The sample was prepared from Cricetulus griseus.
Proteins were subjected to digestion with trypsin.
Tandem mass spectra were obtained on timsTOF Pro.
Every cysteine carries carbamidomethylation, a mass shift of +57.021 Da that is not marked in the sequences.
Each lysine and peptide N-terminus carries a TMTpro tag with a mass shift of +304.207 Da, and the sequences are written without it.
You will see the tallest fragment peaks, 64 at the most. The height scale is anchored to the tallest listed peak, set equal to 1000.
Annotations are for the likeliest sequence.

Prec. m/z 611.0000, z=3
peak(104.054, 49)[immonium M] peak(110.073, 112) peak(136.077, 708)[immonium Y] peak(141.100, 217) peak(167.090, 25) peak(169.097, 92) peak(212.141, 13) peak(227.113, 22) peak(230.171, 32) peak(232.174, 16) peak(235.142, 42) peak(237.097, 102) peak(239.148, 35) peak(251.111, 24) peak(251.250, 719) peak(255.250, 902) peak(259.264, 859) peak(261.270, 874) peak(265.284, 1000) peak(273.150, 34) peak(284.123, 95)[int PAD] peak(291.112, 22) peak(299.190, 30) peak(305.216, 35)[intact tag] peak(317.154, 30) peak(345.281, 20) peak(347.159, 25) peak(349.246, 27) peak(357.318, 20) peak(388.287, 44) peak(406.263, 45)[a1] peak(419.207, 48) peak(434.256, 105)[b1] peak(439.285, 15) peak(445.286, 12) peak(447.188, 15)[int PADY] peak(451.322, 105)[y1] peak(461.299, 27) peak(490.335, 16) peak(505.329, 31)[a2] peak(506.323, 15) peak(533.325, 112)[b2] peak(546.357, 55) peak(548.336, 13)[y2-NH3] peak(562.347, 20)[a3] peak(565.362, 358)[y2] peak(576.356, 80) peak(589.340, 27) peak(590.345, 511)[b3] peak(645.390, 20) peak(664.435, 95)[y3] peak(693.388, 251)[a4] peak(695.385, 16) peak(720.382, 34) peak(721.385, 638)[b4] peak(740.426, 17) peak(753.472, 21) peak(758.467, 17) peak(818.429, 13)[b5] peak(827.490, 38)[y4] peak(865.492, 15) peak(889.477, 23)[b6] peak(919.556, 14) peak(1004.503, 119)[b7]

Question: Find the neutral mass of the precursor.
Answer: Taking the proton mass 1.00728 off the m/z and then multiplying by 3 gives 1829.978 Da.

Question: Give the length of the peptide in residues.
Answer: Peptide length = 11 residues.

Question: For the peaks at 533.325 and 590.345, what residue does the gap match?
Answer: That is a gap of 57.020, so it matches glycine (G) (residue mass 57.021).

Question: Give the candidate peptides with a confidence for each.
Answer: EVGMPADYVNK [0.99]

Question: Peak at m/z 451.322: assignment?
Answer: It is y1 at m/z 451.322: the last residue (K), charge 1+.